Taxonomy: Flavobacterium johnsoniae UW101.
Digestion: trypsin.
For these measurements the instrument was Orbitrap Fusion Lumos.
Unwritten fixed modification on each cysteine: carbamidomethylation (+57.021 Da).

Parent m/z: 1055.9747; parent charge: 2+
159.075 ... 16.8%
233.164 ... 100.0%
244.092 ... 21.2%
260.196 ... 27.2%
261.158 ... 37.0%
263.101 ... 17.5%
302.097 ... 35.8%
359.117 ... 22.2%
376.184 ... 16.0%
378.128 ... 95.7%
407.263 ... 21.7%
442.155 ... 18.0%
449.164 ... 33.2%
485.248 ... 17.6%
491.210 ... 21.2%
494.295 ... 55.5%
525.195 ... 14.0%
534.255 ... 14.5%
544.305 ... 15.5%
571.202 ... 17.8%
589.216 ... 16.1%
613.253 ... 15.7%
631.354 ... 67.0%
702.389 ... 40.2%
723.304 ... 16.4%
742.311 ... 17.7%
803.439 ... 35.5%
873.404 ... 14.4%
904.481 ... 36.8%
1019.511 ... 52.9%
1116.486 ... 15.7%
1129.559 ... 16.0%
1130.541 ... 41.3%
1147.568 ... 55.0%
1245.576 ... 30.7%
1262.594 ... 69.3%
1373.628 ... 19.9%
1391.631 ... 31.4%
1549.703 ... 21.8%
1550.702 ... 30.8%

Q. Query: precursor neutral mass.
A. Neutral mass = 2 × (m/z − 1.00728) = 2109.935 Da.

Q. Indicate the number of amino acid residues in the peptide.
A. 19 residues long.

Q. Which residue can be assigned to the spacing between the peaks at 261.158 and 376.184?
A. The match is aspartate (D): gap 115.026, residue mass 115.027.

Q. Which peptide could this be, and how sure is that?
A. IFDDAGTEN(deam)QDTTAHSFLK - 0.99

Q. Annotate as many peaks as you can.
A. {"233.164": "a2", "378.128": "int(FDD)", "1262.594": "y11", "631.354": "y5", "494.295": "y4", "1147.568": "y10", "1019.511": "y9", "1130.541": "y10-NH3", "702.389": "y6", "261.158": "b2", "904.481": "y8", "302.097": "int(DDA)", "803.439": "y7", "449.164": "int(FDDA)", "1391.631": "y12", "1550.702": "y14 iso1", "1245.576": "y11-NH3", "260.196": "y2", "359.117": "int(N(deam)QD)", "1549.703": "y14", "407.263": "y3", "491.210": "b4", "244.092": "int(N(deam)Q)", "1373.628": "y12-H2O", "485.248": "int(HSFL)", "263.101": "int(FD)", "159.075": "int(GT)", "376.184": "b3", "1129.559": "y10-H2O"}

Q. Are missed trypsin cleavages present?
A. It has none.

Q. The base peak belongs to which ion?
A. You are looking at a2 at m/z 233.164, which corresponds to the first 2 residues (IF), charge 1+, minus CO.